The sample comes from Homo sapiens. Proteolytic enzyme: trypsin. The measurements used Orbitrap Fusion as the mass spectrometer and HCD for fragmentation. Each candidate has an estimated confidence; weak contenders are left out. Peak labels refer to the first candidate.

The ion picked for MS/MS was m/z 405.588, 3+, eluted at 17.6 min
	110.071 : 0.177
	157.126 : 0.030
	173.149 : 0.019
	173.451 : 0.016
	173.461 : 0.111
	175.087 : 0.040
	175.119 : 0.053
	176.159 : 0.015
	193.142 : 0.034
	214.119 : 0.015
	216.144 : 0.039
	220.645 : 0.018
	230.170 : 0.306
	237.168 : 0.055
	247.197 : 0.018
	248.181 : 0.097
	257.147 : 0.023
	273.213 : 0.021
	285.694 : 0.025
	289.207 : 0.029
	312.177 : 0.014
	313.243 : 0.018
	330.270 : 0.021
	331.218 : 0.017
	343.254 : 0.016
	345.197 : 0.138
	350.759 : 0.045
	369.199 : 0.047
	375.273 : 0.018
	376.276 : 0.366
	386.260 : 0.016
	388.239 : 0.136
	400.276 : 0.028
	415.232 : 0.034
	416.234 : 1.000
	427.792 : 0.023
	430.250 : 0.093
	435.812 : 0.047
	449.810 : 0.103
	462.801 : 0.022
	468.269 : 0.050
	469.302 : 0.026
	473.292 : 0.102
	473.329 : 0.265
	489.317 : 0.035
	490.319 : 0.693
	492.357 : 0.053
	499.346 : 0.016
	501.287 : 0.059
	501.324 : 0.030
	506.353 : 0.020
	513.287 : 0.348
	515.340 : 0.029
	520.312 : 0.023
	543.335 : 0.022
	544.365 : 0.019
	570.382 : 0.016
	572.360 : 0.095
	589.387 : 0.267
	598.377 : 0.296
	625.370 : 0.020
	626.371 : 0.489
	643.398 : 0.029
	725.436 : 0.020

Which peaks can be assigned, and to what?
376.276 y1 +K[+229.1629], 490.319 y2 +N, 589.387 y3 +V, 345.197 b1 +[+229.1629]-D, 416.234 b2 +A, 513.287 b3 +P, 626.371 b4 +I, 725.436 b5 +V, 473.292 y2-17, 572.360 y3-17, 388.239 a2, 598.377 a4, 214.119 int. VN, 230.170 intact tag

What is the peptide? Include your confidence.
{"[+229.1629]-DAPIVNK[+229.1629]": "confident"}

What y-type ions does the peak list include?
y1, y2 and y3.

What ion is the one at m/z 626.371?
The peak at m/z 626.371 comes from b4, that is, the first 4 residues (DAPI), charge 1+.

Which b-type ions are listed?
b1, b2, b3, b4 and b5.